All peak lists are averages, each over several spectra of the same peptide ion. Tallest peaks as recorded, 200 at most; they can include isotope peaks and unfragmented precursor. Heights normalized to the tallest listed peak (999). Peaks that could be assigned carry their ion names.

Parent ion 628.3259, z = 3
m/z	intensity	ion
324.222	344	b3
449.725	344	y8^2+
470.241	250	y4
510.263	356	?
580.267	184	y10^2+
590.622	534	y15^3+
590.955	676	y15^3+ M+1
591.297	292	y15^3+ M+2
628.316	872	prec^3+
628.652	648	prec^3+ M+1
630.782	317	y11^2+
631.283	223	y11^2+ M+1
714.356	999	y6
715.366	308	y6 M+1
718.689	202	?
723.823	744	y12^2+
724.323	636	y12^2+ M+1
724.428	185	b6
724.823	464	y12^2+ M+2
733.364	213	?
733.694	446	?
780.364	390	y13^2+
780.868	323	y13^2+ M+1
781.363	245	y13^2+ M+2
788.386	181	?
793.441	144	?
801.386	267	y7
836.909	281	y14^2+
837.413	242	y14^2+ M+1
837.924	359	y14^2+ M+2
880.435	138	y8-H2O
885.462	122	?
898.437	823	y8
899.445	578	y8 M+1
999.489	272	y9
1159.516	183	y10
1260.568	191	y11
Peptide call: LPLIWTC[+57.0215]TPSPFHASR (99%)
Mods: carbamidomethylation on C7 | Molecular formula: C87H131N23O22S | Intensity explained: 88% | Stretches of unproven order: P11-F12, H13-R16

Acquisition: The material is from Zea mays. Precursor fragmentation: CID.